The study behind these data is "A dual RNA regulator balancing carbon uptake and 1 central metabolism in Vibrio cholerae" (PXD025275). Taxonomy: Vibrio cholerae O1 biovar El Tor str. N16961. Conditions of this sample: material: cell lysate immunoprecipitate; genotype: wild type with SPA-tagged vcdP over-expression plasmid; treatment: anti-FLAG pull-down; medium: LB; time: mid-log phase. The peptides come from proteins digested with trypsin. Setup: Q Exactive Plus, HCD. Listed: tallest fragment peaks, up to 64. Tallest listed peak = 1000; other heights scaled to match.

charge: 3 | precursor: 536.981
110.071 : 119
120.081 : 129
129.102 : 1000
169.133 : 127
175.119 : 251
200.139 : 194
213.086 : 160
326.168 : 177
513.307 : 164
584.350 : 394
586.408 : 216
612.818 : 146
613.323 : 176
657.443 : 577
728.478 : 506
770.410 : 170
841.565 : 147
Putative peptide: KLEILELDAAQLPR
Estimated confidence: 0.90
Matched intensity: 21% | Cleavages seen: 4 of 13 | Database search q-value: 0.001 | Taxon: Vibrio cholerae | Measured neutral mass: 1607.921 Da | Order not shown by the fragments: K1-L7, D8-A9, Q11-P13
Fragment matches:
y1: 175.119
y4: 513.307
y5: 584.350
y7: 770.410